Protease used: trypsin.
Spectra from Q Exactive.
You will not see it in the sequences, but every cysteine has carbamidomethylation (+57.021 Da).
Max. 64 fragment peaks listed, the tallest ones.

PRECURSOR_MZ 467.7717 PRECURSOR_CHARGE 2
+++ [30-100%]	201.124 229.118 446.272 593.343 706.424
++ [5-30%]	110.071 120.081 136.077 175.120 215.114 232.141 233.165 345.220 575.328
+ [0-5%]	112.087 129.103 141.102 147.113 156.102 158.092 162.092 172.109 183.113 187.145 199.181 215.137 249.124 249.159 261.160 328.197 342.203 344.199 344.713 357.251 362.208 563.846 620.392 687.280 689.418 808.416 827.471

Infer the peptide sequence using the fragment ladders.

A precursor at m/z 467.7717 with charge 2+ means a neutral mass of 933.529 Da.

Start at 19.018 (water plus a proton) and follow the y series from the C-terminus:
y1 175.120: +156.102 = R
y2 232.141: +57.021 = G
y3 345.220: +113.079 = L/I
y4 446.272: +101.052 = T
y5 593.343: +147.071 = F
y6 706.424: +113.081 = L/I
From the final y ion to the whole peptide (MH+): 228.11 = a gap (could be D + L/I, or E + V, or M + P, in either order)

b series, reading in from the N-terminus, initial value a proton (1.007):
b2 229.118: +228.111 = a gap (could be D + L/I, or E + V, or M + P, in either order)
b3 342.203: +113.085 = L/I

Putting the steps together: [228.111 Da]LFTLGR. This is not a full sequence. Leu and Ile weigh the same, so both are written L.

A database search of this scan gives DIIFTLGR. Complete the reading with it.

DI weighs 228.111, for the gap of 228.111.
Its calculated mass is 933.528 Da, and the precursor gives 933.529.

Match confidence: high, 99%
Peak assignments:
| m/z | ion |
|---|---|
| 112.09 | imm R-NH3 |
| 120.08 | imm F |
| 158.09 | y1-NH3 |
| 175.12 | y1 |
| 187.15 | internal TL-CO |
| 201.12 | a2 |
| 215.11 | y2-NH3 |
| 215.14 | internal TL |
| 229.12 | b2 |
| 232.14 | y2 |
| 233.17 | internal IF-CO |
| 249.12 | internal FT |
| 261.16 | internal IF |
| 328.20 | y3-NH3 |
| 342.20 | b3 |
| 344.20 | internal IFT-H2O |
| 344.71 | y6-H2O++ |
| 345.22 | y3 |
| 362.21 | internal IFT |
| 446.27 | y4 |
| 575.33 | y5-H2O |
| 593.34 | y5 |
| 706.42 | y6 |